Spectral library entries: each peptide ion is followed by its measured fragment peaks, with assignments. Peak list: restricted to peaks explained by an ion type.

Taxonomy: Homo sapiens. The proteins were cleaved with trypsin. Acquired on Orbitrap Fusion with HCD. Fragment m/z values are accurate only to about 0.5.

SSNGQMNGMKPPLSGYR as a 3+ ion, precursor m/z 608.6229
add_peak(136.1, 153) = imm(Y)
add_peak(147.1, 293) = a2+
add_peak(175.1, 256) = y1+ or b2+
add_peak(395.4, 443) = y3+ or y7++
add_peak(459.4, 168) = y8++
add_peak(482.2, 143) = y4+
add_peak(675.7, 354) = y12++
add_peak(692.6, 351) = y6+
add_peak(768.5, 401) = y14++
add_peak(789.5, 1000) = y7+
add_peak(790.5, 464) = y7+ isotope
add_peak(825.7, 306) = y15++ or b16++
add_peak(917.5, 99) = y8+
Confidence: 99%

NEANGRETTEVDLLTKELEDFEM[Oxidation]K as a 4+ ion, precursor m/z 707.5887
add_peak(129.2, 246) = y1-H2O+
add_peak(216.1, 268) = a2+
add_peak(226.1, 151) = b2-H2O+
add_peak(244.2, 241) = b2+
add_peak(294.2, 105) = y2+
add_peak(315.2, 101) = b3+
add_peak(570.4, 172) = y4+
add_peak(685.4, 179) = y5+
add_peak(756.6, 240) = y12++
add_peak(838.6, 287) = y21+++
add_peak(862.5, 1000) = y22+++
add_peak(905.5, 160) = y23+++
add_peak(927.4, 207) = y7+
add_peak(928.4, 106) = y7+ isotope
add_peak(1056.5, 159) = y8+
add_peak(1184.6, 96) = y9+
add_peak(1285.7, 118) = y10+
Confidence: 99%

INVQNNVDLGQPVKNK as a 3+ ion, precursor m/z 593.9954
add_peak(129.2, 587) = y1-H2O+
add_peak(147.1, 208) = y1+
add_peak(211.2, 152) = b2-NH3+
add_peak(228.2, 585) = b2+
add_peak(261.2, 161) = y2+
add_peak(389.3, 195) = y3+
add_peak(488.4, 222) = y4+
add_peak(585.4, 1000) = y5+
add_peak(586.4, 283) = y5+ isotope
add_peak(606.5, 219) = y11++
add_peak(654.6, 175) = y12-H2O++
add_peak(663.5, 373) = y12++
add_peak(727.7, 332) = y13++
add_peak(770.6, 376) = y7+
add_peak(777.2, 423) = y14++
add_peak(833.9, 195) = y15++
add_peak(883.5, 190) = y8+
add_peak(998.6, 307) = y9+
add_peak(999.6, 191) = y9+ isotope
Confidence: 99%